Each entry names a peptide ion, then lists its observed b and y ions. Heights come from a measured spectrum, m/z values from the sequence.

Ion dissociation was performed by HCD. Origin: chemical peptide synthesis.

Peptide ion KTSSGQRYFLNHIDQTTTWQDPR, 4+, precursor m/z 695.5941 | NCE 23
159.0946: 6 b3^2
175.1190: 2 y1
230.1499: 1 b2
272.1717: 100 y2
351.1719: 2 y5^2
387.1987: 3 y3
401.6957: 2 y6^2
452.2196: 2 y7^2
473.9091: 4 b12^3
511.6038: 6 b13^3
515.2573: 6 y4
549.9461: 9 b14^3
592.6323: 10 b15^3
626.3149: 8 b16^3
641.8306: 2 b11^2
659.9974: 5 b17^3
680.8282: 3 y11^2
693.6800: 3 b18^3
701.3365: 11 y5
710.3600: 12 b12^2
755.7064: 2 b19^3
766.9020: 3 b13^2
798.3926: 3 b20^3
802.3842: 8 y6
824.4155: 5 b14^2
836.7349: 38 b21^3
850.7422: 4 y21^3
884.4247: 14 y22^3
888.4448: 4 b15^2
903.4319: 8 y7
938.9686: 3 b16^2
1004.4796: 2 y8
1040.0164: 6 b18^2
1132.5382: 2 y9
1133.0560: 2 b19^2
1247.5651: 4 y10

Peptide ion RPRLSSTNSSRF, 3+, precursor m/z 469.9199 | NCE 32
166.0863: 35 y1
205.6348: 10 b3^2
409.2194: 24 y3
456.7541: 26 b8^2
496.2514: 44 y4
500.2701: 20 b9^2
543.7861: 25 b10^2
577.7993: 11 y10^2
610.2944: 55 y5
626.3256: 100 y11^2
711.3420: 23 y6
885.4061: 15 y8

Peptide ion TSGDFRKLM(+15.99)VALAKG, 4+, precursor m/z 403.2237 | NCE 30
189.0870: 23 b2
204.1343: 54 y2
275.1714: 26 y3
361.1354: 11 b4
388.2554: 24 y4
417.2532: 67 y11^3
455.5955: 10 y12^3
459.2926: 34 y5
474.6026: 43 y13^3
503.6133: 100 y14^3
512.2852: 21 b14^3
558.3610: 8 y6

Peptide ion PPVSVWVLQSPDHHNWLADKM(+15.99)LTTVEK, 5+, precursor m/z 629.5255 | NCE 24
147.1128: 26 y1
294.1812: 7 b3
480.2816: 26 b5
483.2704: 7 y8^2
565.2864: 5 b15^3
576.3025: 13 y10^2
577.3192: 8 y5
613.6454: 8 y15^3
627.3128: 8 b16^3
632.8445: 12 y11^2
666.3610: 75 b6
684.3387: 59 y17^3
713.3494: 100 y18^3
721.8750: 8 b13^2
756.0355: 61 y19^3
765.4294: 88 b7
793.7302: 78 y20^3
826.7531: 14 y21^3
851.4351: 15 y14^2
878.5134: 14 b8

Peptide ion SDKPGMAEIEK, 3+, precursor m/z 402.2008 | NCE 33
147.1128: 100 y1
203.0663: 15 b2
276.1554: 41 y2
389.2395: 39 y3
437.7206: 25 y8^2
485.2354: 23 b5
501.7681: 11 y9^2
518.2820: 35 y4
589.3192: 47 y5
616.2759: 11 b6
687.3130: 8 b7
720.3597: 5 y6
777.3811: 12 y7
874.4339: 38 y8

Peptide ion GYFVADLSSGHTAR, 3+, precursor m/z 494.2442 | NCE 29
175.1190: 4 y1
221.0921: 27 b2
242.6350: 1 y4^2
246.1561: 3 y2
271.1457: 2 y5^2
314.6617: 4 y6^2
347.2037: 6 y3
358.1777: 14 y7^2
368.1605: 23 b3
414.7198: 23 y8^2
467.2289: 2 b4
472.2332: 25 y9^2
484.2627: 6 y4
507.7518: 100 y10^2
538.2660: 1 b5
541.2841: 12 y5
557.2860: 42 y11^2
628.3162: 23 y6
630.8202: 23 y12^2
715.3482: 41 y7
766.3770: 1 b7
828.4323: 11 y8
943.4592: 12 y9
997.4625: 1 b10
1014.4963: 20 y10
1113.5647: 1 y11